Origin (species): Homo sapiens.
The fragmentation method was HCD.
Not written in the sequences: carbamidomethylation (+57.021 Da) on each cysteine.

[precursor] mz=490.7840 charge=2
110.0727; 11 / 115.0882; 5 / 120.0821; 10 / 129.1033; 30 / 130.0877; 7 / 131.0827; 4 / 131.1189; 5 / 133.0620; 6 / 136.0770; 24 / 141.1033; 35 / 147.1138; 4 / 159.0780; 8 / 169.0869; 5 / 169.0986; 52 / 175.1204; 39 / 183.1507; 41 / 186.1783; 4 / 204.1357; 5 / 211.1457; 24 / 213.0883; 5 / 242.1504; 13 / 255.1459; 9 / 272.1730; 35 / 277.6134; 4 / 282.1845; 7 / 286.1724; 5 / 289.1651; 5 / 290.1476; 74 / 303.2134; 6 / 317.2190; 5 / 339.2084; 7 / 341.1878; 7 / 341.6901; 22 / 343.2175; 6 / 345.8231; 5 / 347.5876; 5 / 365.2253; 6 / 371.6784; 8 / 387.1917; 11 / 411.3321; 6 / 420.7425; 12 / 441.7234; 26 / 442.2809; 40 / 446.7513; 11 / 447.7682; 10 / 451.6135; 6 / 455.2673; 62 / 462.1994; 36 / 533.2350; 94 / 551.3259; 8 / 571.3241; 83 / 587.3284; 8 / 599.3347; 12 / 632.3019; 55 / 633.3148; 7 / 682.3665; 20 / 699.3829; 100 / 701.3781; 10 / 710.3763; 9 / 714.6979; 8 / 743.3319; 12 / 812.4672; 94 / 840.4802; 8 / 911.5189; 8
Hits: {"APLQEAVPR": "near certain"}
Mods: none
Calculated mass: 979.5451 Da
Mass error: +8.5 ppm
Bond coverage: 7 of 8
From protein: Rho GTPase-activating protein 8 (ARHGAP8, P85298)
Observed mass: 979.553 Da
Order not shown by the fragments: A6-V7
Assigned peaks:
110.0727; 11 (?) / 115.0882; 5 (?) / 120.0821; 10 (?) / 129.1033; 30 (?) / 130.0877; 7 (?) / 131.0827; 4 (?) / 131.1189; 5 (?) / 133.0620; 6 (?) / 136.0770; 24 (?) / 141.1033; 35 (a(2)) / 147.1138; 4 (?) / 159.0780; 8 (?) / 169.0869; 5 (?) / 169.0986; 52 (b(2)) / 175.1204; 39 (y(1)) / 183.1507; 41 (int. PL-CO) / 186.1783; 4 (?) / 204.1357; 5 (?) / 211.1457; 24 (int. PL) / 213.0883; 5 (?) / 242.1504; 13 (int. LQ) / 255.1459; 9 (y(2)-NH3) / 272.1730; 35 (y(2)) / 277.6134; 4 (?) / 282.1845; 7 (b(3)) / 286.1724; 5 (?) / 289.1651; 5 (?) / 290.1476; 74 (?) / 303.2134; 6 (?) / 317.2190; 5 (?) / 339.2084; 7 (int. PLQ) / 341.1878; 7 (y(6)-H2O^2) / 341.6901; 22 (?) / 343.2175; 6 (?) / 345.8231; 5 (?) / 347.5876; 5 (?) / 365.2253; 6 (?) / 371.6784; 8 (?) / 387.1917; 11 (?) / 411.3321; 6 (?) / 420.7425; 12 (?) / 441.7234; 26 (?) / 442.2809; 40 (y(4)) / 446.7513; 11 (y(8)-NH3^2) / 447.7682; 10 (?) / 451.6135; 6 (?) / 455.2673; 62 (y(8)^2) / 462.1994; 36 (?) / 533.2350; 94 (?) / 551.3259; 8 (?) / 571.3241; 83 (y(5)) / 587.3284; 8 (?) / 599.3347; 12 (?) / 632.3019; 55 (?) / 633.3148; 7 (?) / 682.3665; 20 (y(6)-NH3) / 699.3829; 100 (y(6)) / 701.3781; 10 (?) / 710.3763; 9 (?) / 714.6979; 8 (?) / 743.3319; 12 (?) / 812.4672; 94 (y(7)) / 840.4802; 8 (?) / 911.5189; 8 (?)